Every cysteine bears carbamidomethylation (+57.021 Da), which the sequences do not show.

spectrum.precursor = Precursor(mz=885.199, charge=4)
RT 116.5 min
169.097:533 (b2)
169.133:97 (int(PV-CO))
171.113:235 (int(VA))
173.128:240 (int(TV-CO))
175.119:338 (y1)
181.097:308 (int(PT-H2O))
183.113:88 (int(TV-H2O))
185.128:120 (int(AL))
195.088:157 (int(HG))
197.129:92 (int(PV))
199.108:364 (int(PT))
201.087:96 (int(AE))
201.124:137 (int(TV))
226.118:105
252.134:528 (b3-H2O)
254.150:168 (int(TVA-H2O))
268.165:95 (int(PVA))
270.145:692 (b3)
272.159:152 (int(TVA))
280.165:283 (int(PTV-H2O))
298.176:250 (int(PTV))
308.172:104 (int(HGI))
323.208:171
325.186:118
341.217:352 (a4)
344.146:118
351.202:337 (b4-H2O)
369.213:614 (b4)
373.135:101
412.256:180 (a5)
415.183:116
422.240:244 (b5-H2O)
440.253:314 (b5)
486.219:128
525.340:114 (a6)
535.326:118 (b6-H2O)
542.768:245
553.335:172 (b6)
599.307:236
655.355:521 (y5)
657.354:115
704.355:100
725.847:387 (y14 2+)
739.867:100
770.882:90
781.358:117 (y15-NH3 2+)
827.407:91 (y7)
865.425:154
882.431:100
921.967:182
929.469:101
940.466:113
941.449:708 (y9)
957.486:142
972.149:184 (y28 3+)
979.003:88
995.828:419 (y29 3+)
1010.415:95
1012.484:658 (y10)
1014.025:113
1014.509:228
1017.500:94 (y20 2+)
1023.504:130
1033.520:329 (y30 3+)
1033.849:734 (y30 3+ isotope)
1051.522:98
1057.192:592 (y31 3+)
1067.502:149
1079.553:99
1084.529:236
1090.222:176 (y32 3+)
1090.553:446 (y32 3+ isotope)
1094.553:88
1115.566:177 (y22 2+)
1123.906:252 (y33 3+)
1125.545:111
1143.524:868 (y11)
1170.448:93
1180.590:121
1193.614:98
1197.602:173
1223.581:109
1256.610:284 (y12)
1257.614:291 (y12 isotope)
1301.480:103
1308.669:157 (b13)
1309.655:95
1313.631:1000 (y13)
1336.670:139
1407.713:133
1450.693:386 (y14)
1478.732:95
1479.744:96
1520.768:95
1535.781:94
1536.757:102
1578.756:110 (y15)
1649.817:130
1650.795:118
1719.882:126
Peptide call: APTVALAMNRPGEPVAAELAQHGIMAGGGDFYAVR
Confidence: 99%
Mods: none; Molecular formula: C155H245N45O46S2; Monoisotopic mass: 3536.7657 Da; Protein match: Aminotransferase, class V (SPO1916, Q5LS54); Neutral mass: 3536.767 Da; Order not fixed by the main ion series: A1-P2, M8-E13, P14-V15, A16-A20, G29-D30, F31-V34

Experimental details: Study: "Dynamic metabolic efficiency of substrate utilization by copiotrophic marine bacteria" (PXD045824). The study's record names Alteromonas macleodii and Ruegeria pomeroyi DSS-3. The sample: strain: DSS-3; material: cells; medium: acetate. Proteins were subjected to digestion with trypsin. MS/MS acquired on Orbitrap Fusion.